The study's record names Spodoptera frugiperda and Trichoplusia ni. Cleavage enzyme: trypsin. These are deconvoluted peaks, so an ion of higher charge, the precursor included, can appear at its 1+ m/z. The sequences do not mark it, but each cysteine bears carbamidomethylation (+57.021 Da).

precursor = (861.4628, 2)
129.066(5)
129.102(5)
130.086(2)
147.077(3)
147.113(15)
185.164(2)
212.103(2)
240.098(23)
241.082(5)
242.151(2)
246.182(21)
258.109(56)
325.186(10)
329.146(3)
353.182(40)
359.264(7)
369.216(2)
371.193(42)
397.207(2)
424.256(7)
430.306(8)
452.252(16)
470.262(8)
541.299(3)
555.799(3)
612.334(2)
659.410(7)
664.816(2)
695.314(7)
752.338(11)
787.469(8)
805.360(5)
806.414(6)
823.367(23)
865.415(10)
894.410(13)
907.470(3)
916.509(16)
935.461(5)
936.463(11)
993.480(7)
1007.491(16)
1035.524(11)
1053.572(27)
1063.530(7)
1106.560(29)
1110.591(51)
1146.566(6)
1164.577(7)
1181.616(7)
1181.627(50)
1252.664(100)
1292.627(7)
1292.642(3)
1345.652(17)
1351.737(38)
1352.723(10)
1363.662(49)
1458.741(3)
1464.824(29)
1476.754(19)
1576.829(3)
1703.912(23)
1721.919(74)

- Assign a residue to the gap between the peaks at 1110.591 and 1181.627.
  The distance between the peaks is 71.036, which fits the residue mass of alanine (A), 71.037.

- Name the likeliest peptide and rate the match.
  EQLVAAGHEQTQAIVK [0.99]

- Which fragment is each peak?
  147.113: y1
246.182: y2
359.264: y3
430.306: y4
659.410: y6
787.469: y7
916.509: y8
1053.572: y9
1110.591: y10
555.799: y10^2+
1181.627: y11
1252.664: y12
1351.737: y13
1464.824: y14
258.109: b2
371.193: b3
470.262: b4
541.299: b5
612.334: b6
806.414: b8
935.461: b9
1164.577: b11
1292.627: b12
1363.662: b13
1476.754: b14
129.102: y1-H2O
130.086: y1-NH3
240.098: b2-H2O
241.082: b2-NH3
353.182: b3-H2O
452.252: b4-H2O
1146.566: b11-H2O
1345.652: b13-H2O
1458.741: b14-H2O
907.470: a9
1721.919: prec
129.066: int AG
242.151: int QL

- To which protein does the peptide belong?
  Spectrin alpha chain isoform X1 (LOC113494614, A0A7E5VKL6, Trichoplusia ni), residues 2013 to 2028.

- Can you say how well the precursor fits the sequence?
  That is an error of +0.1 ppm, since the calculated m/z is 861.4627.